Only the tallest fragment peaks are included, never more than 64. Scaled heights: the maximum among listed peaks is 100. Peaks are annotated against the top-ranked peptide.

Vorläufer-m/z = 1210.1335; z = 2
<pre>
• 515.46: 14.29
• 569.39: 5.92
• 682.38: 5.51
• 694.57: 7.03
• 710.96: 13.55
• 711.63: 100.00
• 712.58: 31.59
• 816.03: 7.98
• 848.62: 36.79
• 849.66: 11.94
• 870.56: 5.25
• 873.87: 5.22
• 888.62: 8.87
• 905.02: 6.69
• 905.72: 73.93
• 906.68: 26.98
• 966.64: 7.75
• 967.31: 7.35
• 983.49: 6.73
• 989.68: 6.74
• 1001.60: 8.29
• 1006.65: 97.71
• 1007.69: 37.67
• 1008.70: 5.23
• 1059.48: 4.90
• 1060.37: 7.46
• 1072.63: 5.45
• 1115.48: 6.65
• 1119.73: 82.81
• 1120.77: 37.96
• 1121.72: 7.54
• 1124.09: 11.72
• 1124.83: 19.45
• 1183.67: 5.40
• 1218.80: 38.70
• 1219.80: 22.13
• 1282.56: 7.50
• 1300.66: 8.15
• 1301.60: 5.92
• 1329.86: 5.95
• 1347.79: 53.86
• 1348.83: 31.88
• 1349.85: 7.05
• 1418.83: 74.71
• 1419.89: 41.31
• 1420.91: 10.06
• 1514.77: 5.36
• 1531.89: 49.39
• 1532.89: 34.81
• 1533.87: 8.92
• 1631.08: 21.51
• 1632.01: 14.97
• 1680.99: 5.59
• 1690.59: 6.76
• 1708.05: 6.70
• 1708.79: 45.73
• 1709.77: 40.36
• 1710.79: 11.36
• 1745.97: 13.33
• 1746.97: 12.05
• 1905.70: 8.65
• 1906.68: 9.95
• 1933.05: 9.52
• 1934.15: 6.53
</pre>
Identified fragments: [(515.46, "y4"), (694.57, "y6-NH3"), (711.63, "y6"), (712.58, "y6 iso1"), (816.03, "y15++"), (848.62, "y7"), (849.66, "y7 iso1"), (870.56, "b8-H2O"), (873.87, "y16++"), (888.62, "b8 or y8-NH3"), (905.72, "y8"), (906.68, "y8 iso1"), (966.64, "y17++"), (983.49, "b9-H2O"), (989.68, "y9-NH3"), (1001.60, "b9"), (1006.65, "y9"), (1007.69, "y9 iso1"), (1072.63, "b10"), (1119.73, "y10"), (1120.77, "y10 iso1"), (1124.09, "y20++"), (1183.67, "b11-H2O"), (1218.80, "y11"), (1219.80, "y11 iso1"), (1282.56, "b12-H2O"), (1300.66, "b12"), (1301.60, "b12 iso1"), (1329.86, "y12-H2O"), (1347.79, "y12"), (1348.83, "y12 iso1"), (1418.83, "y13"), (1419.89, "y13 iso1"), (1514.77, "b14"), (1531.89, "y14"), (1532.89, "y14 iso1"), (1631.08, "y15"), (1632.01, "y15 iso1"), (1680.99, "a16"), (1708.79, "b16"), (1709.77, "b16 iso1"), (1745.97, "y16"), (1746.97, "y16 iso1")]
Top candidate: GDESVWDVLAEVITGHPVLLNR
Confidence: firm
Other possibilities: nothing close
Modified residues: none
Molecular formula: C108H171N29O34
Calculated mass: 2418.2543 Da
Matched intensity: 87%
Protein match: DNA-directed RNA polymerase subunit gamma (rpoC1, Q55085)
Protein positions: 411-432
Observed mass: 2418.252 Da
Residues the ladder does not order: G1-D2, E3-V5, P17-V18, L19-R22

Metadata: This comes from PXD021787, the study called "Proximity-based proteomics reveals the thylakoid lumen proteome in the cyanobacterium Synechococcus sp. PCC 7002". Species in the dataset: Synechococcus sp. and Picosynechococcus sp. PCC 7002. Experimental condition: strain: PCC 7002; material: cells; medium: A+ medium, 37 °C, continuous light; treatment: biotin-phenol 2.5 mM 30 min then H2O2 10 mM 1 min (APEX2 labelling); extract: streptavidin enrichment of biotinylated proteins, on-bead trypsin digest. The peptides come from proteins digested with trypsin. Which instrument? Q Exactive HF-X. Fragments were measured at unit resolution, so match them within 0.5 m/z.